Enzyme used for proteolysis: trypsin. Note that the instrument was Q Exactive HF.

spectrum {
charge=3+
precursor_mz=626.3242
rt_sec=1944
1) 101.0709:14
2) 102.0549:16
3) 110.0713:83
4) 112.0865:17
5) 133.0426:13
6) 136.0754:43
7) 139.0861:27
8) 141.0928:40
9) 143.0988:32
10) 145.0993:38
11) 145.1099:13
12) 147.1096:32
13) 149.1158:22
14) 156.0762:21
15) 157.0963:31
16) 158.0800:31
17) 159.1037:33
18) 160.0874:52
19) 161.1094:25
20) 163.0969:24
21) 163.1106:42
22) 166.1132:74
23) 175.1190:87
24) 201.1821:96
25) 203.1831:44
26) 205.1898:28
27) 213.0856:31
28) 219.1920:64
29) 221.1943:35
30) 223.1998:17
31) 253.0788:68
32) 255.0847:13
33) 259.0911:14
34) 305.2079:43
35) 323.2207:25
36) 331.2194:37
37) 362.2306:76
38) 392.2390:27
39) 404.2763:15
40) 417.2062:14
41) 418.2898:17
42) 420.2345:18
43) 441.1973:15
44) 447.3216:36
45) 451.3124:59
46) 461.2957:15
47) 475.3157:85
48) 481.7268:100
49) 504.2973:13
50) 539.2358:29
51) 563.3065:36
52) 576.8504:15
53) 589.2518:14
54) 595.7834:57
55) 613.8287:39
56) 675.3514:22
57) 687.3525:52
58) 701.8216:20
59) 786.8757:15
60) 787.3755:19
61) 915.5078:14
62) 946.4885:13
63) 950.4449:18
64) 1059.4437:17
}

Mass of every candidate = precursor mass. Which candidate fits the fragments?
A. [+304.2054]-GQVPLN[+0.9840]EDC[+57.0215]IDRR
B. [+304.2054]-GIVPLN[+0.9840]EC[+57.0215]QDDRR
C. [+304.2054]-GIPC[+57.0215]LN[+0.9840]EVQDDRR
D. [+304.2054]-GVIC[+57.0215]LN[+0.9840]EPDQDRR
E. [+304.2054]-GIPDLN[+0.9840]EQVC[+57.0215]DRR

Best fit: E

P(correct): 99%
Matched peaks: y7(2+) = 481.73; y1 = 175.12; b2 = 475.32; b1 = 362.23; y2(2+) = 166.11; y9(2+) = 595.78; y2 = 331.22; a2 = 447.32; y8(2+) = 539.24; y11(2+) = 701.82; Imm-R-NH3 = 112.09; Imm-E = 102.05; int PDLN[+0.9840] = 441.20; y4-NH3 = 589.25; Imm-Q = 101.07; y6(2+) = 417.21; b6 = 915.51; Imm-C(cam) = 133.04